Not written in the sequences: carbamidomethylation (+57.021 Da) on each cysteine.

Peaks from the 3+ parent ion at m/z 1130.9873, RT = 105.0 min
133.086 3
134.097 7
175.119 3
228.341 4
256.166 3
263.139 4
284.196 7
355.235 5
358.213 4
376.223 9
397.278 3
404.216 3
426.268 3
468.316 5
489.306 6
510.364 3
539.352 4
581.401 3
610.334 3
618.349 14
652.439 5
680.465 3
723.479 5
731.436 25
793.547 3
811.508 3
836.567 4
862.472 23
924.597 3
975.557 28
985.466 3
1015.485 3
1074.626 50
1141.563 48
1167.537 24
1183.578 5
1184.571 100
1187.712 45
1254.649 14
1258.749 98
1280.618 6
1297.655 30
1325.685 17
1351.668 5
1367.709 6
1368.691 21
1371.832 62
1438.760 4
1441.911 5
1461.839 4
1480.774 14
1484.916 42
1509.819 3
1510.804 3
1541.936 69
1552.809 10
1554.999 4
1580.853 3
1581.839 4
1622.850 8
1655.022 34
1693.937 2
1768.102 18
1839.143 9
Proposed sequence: GFTLIELMIVIAIIGILAAIALPAYQDYTKR
Reliability: good, 90%
Error: +0.0 ppm; Matched intensity: 10%; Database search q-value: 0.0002; Protein: PilA1 (pilA1, D4P8A2); Position in protein: 7-37; Neutral mass: 3389.940 Da
Ions assigned:
1141.563 y9
1325.685 y11
1254.649 y10
1438.760 y12
1509.819 y13
175.119 y1
1580.853 y14
1693.937 y15

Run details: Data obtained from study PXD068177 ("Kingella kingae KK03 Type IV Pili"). Organism of origin: Kingella kingae PYKK081. The sample: strain: KK03; genotype: wild type; material: purified type IV pili; medium: chocolate agar. The enzyme used for digestion was trypsin. Analysis was carried out on Orbitrap Exploris 480.